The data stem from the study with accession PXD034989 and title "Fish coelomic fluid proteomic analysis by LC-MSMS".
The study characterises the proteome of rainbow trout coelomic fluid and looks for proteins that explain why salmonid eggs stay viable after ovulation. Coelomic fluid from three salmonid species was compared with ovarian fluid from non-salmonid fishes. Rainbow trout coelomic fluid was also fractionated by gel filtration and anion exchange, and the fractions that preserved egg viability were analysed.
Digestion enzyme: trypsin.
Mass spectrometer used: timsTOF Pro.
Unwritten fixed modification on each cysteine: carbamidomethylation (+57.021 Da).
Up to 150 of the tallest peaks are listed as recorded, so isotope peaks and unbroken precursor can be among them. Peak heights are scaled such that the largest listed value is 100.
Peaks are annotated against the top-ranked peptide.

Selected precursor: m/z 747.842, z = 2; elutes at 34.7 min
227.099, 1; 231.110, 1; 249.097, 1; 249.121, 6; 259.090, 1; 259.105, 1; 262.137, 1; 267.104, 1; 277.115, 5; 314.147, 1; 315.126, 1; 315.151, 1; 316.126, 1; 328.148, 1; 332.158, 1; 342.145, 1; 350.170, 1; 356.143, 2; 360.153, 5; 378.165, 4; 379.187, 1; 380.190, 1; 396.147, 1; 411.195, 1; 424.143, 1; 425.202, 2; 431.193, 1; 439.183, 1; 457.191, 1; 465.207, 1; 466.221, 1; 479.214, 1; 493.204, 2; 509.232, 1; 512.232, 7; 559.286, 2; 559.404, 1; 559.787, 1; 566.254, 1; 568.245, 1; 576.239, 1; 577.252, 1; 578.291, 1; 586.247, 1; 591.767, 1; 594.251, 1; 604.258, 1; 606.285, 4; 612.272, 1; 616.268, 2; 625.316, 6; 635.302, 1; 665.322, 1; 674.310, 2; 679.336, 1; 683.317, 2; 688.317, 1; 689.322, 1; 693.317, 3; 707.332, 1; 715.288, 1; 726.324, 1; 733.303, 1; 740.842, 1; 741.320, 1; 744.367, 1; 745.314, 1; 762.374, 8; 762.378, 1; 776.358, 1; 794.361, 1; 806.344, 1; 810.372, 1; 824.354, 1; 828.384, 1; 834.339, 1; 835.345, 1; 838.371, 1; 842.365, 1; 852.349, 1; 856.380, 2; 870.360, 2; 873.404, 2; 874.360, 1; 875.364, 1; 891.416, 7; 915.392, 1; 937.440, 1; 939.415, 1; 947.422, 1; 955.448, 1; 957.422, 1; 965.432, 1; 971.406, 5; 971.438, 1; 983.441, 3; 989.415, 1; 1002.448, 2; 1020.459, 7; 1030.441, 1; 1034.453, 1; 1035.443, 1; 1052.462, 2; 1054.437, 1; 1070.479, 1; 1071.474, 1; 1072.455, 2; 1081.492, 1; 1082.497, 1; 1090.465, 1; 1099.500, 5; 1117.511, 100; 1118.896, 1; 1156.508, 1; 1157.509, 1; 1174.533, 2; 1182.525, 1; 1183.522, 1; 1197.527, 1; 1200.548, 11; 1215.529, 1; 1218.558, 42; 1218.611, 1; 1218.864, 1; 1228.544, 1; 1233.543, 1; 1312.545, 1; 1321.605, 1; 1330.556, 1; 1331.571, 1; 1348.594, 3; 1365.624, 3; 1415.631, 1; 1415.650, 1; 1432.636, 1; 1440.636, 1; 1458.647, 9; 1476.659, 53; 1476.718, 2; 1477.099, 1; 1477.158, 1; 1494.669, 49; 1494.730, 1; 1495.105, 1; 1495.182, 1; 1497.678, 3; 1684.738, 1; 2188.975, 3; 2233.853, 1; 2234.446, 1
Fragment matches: 249.121 a2+; 259.090 int EE; 259.105 b2-H2O+; 262.137 y2+; 277.115 b2+; 328.148 int TPE; 350.170 a3+; 356.143 int PEE; 360.153 b3-H2O+; 378.165 b3+; 380.190 int EHL; 396.147 int EEH; 425.202 y3+; 457.191 int TPEE; 479.214 int LSYD; 493.204 int PEEH; 509.232 int EEHL; 512.232 y4+; 586.247 b5-H2O+; 604.258 b5+; 606.285 int PEEHL; 625.316 y5+; 674.310 y11-H2O++; 683.317 y11++; 693.317 int PEEHLS; 715.288 b6-H2O+; 733.303 b6+; 744.367 y6-H2O+; 762.374 y6+; 842.365 a7+; 852.349 b7-H2O+; 870.360 b7+; 873.404 y7-H2O+; 891.416 y7+; 955.448 a8+; 965.432 b8-H2O+; 983.441 b8+; 1002.448 y8-H2O+; 1020.459 y8+; 1052.462 b9-H2O+; 1070.479 b9+; 1071.474 b9+ iso1; 1099.500 y9-H2O+; 1117.511 y9+; 1200.548 y10-H2O+; 1215.529 b10-H2O+; 1218.558 y10+; 1233.543 b10+; 1330.556 b11-H2O+; 1331.571 b11-H2O+ iso1; 1348.594 y11-NH3+; 1365.624 y11+; 1494.669 p+
Best hit: EFTPEEHLSYDK
Chance of being right: 99%
PTMs: none
Calculated mass: 1493.6674 Da
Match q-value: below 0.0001
Source protein: Globin domain-containing protein (LOC116044345, A0A8D0D396)
Location: 118-129
Measured neutral mass: 1493.669 Da